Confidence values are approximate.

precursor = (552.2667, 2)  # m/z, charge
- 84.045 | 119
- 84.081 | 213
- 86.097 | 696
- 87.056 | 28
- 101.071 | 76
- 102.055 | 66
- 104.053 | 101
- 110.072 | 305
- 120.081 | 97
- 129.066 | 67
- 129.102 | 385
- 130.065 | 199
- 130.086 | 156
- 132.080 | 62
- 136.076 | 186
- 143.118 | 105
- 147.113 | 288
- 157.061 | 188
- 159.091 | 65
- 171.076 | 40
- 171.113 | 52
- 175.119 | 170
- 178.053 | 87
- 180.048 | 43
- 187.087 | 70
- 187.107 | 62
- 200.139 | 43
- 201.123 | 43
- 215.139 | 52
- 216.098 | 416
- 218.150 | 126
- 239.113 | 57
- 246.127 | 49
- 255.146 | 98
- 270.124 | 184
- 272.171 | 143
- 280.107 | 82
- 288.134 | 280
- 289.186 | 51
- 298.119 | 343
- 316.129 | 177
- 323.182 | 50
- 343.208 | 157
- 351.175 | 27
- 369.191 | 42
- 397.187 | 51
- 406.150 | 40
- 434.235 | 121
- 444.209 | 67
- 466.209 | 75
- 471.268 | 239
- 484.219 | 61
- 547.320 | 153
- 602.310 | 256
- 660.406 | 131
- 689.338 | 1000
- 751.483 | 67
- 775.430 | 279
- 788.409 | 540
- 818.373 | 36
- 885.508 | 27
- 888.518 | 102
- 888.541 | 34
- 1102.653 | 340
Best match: EWVSMQAPR - 99%
Modifications: none | Molecular formula: C48H74N14O14S | Monoisotopic mass: 1102.5230 Da | Precursor mass error: -3.7 ppm | Intensity explained: 40% | Bonds covered: 7 of 8 | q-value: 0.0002 | From protein: DNA replication licensing factor MCM2 (NEMVEDRAFT_v1g191344, A7SMI2) | Residues whose order the peaks leave open: E1-W2
Matched peaks: 175.119 [y1], 272.171 [y2], 343.208 [y3], 471.268 [y4], 602.310 [y5], 689.338 [y6], 788.409 [y7], 316.129 [b2], 255.146 [y2-NH3], 298.119 [b2-H2O], 397.187 [b3-H2O], 484.219 [b4-H2O], 102.055 [a1], 288.134 [a2], 84.045 [imm. E-H2O], 101.071 [imm. Q], 104.053 [imm. M], 159.091 [imm. W]

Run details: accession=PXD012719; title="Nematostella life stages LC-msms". The sample analysed here came from Nematostella vectensis. Protein digestion was performed with trypsin. What were the spectra measured on? Q Exactive. Fragment peaks have been charge-reduced to 1+ wherever their charge could be determined.